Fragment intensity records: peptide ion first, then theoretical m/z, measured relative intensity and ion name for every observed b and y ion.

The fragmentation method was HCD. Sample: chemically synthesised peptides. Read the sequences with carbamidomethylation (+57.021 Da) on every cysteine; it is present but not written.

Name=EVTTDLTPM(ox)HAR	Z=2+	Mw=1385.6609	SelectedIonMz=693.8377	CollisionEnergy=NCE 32
mass,I,Annotation
175.119,10,y1
229.118,29,b2
246.156,7,y2
330.166,14,b3
364.679,3,y6(2+)
383.215,8,y3
421.221,4,y7(2+)
431.214,9,b4
478.735,6,y8(2+)
529.258,12,y9(2+)
530.250,4,y4
546.241,9,b5
579.782,27,y10(2+)
627.303,100,y5
659.325,4,b6
728.351,57,y6
760.372,4,b7
841.435,32,y7
956.462,36,y8
1057.510,29,y9
1158.557,28,y10

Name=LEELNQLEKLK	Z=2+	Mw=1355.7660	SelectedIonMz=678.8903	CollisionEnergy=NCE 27
mass,I,Annotation
147.113,36,y1
243.134,96,b2
260.197,25,y2
372.177,66,b3
388.292,37,y3
436.764,4,y7(2+)
485.261,14,b4
493.306,13,y8(2+)
517.334,23,y4
557.827,100,y9(2+)
599.304,9,b5
622.348,61,y10(2+)
630.419,26,y5
727.362,14,b6
758.477,22,y6
840.446,11,b7
872.520,79,y7
969.489,15,b8
985.604,53,y8
1114.647,85,y9
1210.668,29,b10
1243.689,10,y10

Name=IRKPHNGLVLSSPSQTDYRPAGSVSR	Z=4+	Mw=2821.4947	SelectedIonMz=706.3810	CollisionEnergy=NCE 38
mass,I,Annotation
175.119,16,y1
262.151,2,y2
270.192,7,b2
316.703,9,b5(2+)
337.185,3,y7(2+)
373.725,6,b6(2+)
398.287,5,b3
402.235,19,b7(2+)
458.777,66,b8(2+)
496.767,100,y9(2+)
505.273,3,y5
507.587,2,y14(3+)
508.312,34,b9(2+)
554.281,4,y10(2+)
564.854,9,b10(2+)
604.805,6,y11(2+)
608.370,4,b11(2+)
632.399,10,b5
651.886,2,b12(2+)
668.834,7,y12(2+)
673.363,29,y7
712.350,16,y13(2+)
746.442,4,b6
760.876,56,y14(2+)
803.464,5,b7
804.392,23,y15(2+)
847.908,59,y16(2+)
904.450,43,y17(2+)
916.548,6,b8
953.984,24,y18(2+)
992.527,10,y9
1010.527,3,y19(2+)
1015.616,3,b9
1039.037,4,y20(2+)

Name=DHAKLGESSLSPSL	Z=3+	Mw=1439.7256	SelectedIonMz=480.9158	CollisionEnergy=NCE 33
mass,I,Annotation
110.071,6,immonium H
132.102,100,y1
219.134,10,y2
253.093,24,b2
316.187,17,y3
324.130,8,b3
403.219,1,y4
419.706,3,b8(2+)
452.225,2,b4
463.222,12,b9(2+)
519.764,6,b10(2+)
563.280,9,b11(2+)
565.309,3,b5
603.335,18,y6
611.807,2,b12(2+)
622.331,1,b6
751.373,2,b7
838.405,2,b8
925.437,3,b9
1038.521,2,b10
1125.553,1,b11

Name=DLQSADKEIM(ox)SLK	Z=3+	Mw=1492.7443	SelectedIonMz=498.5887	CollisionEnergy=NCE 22
mass,I,Annotation
147.113,1,y1
229.118,21,b2
247.636,1,y4(2+)
260.197,1,y2
304.178,1,y5(2+)
347.229,1,y3
357.177,5,b3
432.747,1,y7(2+)
444.209,2,b4
490.260,5,y8(2+)
494.264,4,y4
515.246,1,b5
525.779,8,y9(2+)
569.295,66,y10(2+)
574.269,1,b10(2+)
607.348,2,y5
633.324,100,y11(2+)
689.866,1,y12(2+)
736.391,2,y6
864.486,1,y7
887.411,2,b8

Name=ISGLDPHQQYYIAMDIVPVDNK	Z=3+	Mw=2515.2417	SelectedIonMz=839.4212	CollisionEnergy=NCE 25
mass,I,Annotation
147.113,6,y1
201.123,8,b2
261.156,7,y2
376.183,6,y3
486.256,8,b5
570.278,21,b10(2+)
572.304,100,y5
651.809,53,b11(2+)
671.372,41,y6
708.351,32,b12(2+)
743.870,33,b13(2+)
784.456,18,y7
809.390,6,b14(2+)
866.904,67,b15(2+)
899.483,49,y8
923.446,6,b16(2+)
967.477,5,y16(2+)
1016.004,25,y17(2+)
1030.524,43,y9
1101.561,46,y10
1139.548,7,b10
1158.570,7,y20(2+)
1202.086,23,y21(2+)
1214.645,6,y11
1302.611,24,b11

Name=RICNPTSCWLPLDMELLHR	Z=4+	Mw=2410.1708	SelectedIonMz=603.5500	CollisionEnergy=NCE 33
mass,I,Annotation
175.119,27,y1
270.192,5,b2
312.178,11,y2
371.687,12,b6(2+)
375.202,5,y9(3+)
399.718,5,y6(2+)
425.262,17,y3
430.223,11,b3
457.232,4,y7(2+)
513.774,5,y8(2+)
538.346,23,y4
544.266,100,b4
562.300,85,y9(2+)
618.842,21,y10(2+)
667.389,16,y5
742.366,8,b6
798.429,17,y6
829.398,8,b7
835.413,7,y13(2+)
913.456,29,y7
989.429,8,b8
1026.540,10,y8
1123.593,75,y9
1236.677,5,y10

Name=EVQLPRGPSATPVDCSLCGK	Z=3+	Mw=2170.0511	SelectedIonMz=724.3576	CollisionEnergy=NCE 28
mass,I,Annotation
147.113,4,y1
204.134,7,y2
229.118,11,b2
357.177,28,b3
364.165,14,y3
420.173,2,y7(2+)
470.261,5,b4
477.249,10,y4
518.234,100,y9(2+)
564.281,8,y5
568.757,11,y10(2+)
696.318,2,y13(2+)
724.381,78,b14(2+)
780.436,8,b7
802.880,3,y15(2+)
839.339,41,y7
851.406,72,y16(2+)
907.948,26,y17(2+)
938.407,14,y8
971.977,33,y18(2+)
1021.512,4,y19(2+)
1035.460,67,y9
1136.606,25,b11

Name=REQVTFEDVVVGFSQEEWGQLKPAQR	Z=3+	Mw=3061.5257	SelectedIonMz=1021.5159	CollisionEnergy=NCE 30
mass,I,Annotation
175.119,9,y1
286.151,1,b2
303.178,1,y2
374.215,4,y3
445.722,2,b7(2+)
449.267,5,y8(2+)
471.267,100,y4
503.235,11,b8(2+)
513.278,7,b4
542.307,9,y9(2+)
552.770,10,b9(2+)
599.362,23,y5
602.304,10,b10(2+)
606.828,2,y10(2+)
614.326,7,b5
651.838,4,b11(2+)
671.349,3,y11(2+)
680.349,1,b12(2+)
712.446,12,y6
735.378,2,y12(2+)
761.394,8,b6
778.894,5,y13(2+)
840.505,7,y7
852.429,4,y14(2+)
880.939,7,y15(2+)
890.437,7,b7
897.526,28,y8
930.474,6,y16(2+)
1005.464,38,b8
1029.542,2,y18(2+)
1083.606,16,y9
1104.532,32,b9
1203.600,25,b10
1212.648,11,y10
1302.669,20,b11
1341.691,8,y11
1359.690,8,b12
1469.750,3,y12
1506.759,6,b13
1556.782,5,y13
1760.871,2,y15

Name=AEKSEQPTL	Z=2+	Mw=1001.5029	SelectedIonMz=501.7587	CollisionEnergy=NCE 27
mass,I,Annotation
132.102,18,y1
201.087,23,b2
233.150,19,y2
329.182,5,b3
330.202,83,y3
337.161,12,b6(2+)
385.688,9,b7(2+)
416.214,4,b4
436.211,25,b8(2+)
458.261,3,y4
466.240,1,y8(2+)
545.257,11,b5
587.304,1,y5
673.315,100,b6
770.368,4,b7
802.430,31,y7
871.416,15,b8
931.473,3,y8

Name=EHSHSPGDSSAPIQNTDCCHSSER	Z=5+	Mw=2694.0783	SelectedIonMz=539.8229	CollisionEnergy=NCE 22
mass,I,Annotation
175.119,2,y1
267.109,1,b2
364.816,1,b11(3+)
388.161,1,y6(2+)
391.194,1,y3
397.167,20,b12(3+)
422.493,1,y10(3+)
424.170,1,b8(2+)
434.862,4,b13(3+)
465.179,9,y11(3+)
467.686,2,b9(2+)
468.177,5,y7(2+)
477.548,5,b14(3+)
478.226,4,y4
491.200,1,b4
511.202,9,b10(2+)
515.562,1,b15(3+)
525.690,14,y8(2+)
535.224,27,y13(3+)
546.721,100,b11(2+)
549.245,1,b16(3+)
576.214,18,y9(2+)
578.232,2,b5
595.247,26,b12(2+)
615.284,1,y5
633.235,71,y10(2+)
651.789,18,b13(2+)
697.265,38,y11(2+)
715.818,4,b14(2+)
753.807,4,y12(2+)
802.333,3,y13(2+)
935.346,1,y7
1092.434,3,b11

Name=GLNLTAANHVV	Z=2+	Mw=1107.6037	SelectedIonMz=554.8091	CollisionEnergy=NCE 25
mass,I,Annotation
118.086,3,y1
171.113,19,b2
217.155,4,y2
285.156,69,b3
354.214,7,y3
356.193,2,y7(2+)
398.240,19,b4
446.735,5,b9(2+)
468.257,9,y4
469.756,9,y9(2+)
499.287,14,b5
539.294,25,y5
570.325,4,b6
610.331,54,y6
641.362,2,b7
711.378,100,y7
824.462,23,y8
892.464,3,b9
938.505,22,y9
991.532,2,b10

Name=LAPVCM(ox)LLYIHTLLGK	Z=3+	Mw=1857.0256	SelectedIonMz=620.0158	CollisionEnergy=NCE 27
mass,I,Annotation
147.113,9,y1
185.128,31,b2
204.134,11,y2
317.218,9,y3
334.708,10,y6(2+)
531.350,10,y5
659.384,10,y11(2+)
668.409,19,y6
739.399,50,y12(2+)
781.493,15,y7
788.933,12,y13(2+)
801.400,7,b7
837.460,100,y14(2+)
944.556,17,y8

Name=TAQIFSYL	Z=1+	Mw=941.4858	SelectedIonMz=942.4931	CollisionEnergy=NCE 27
mass,I,Annotation
173.092,5,b2
295.165,15,y2
301.151,100,b3
382.197,6,y3
414.235,46,b4
529.266,7,y4
561.303,15,b5
648.335,10,b6
811.398,8,b7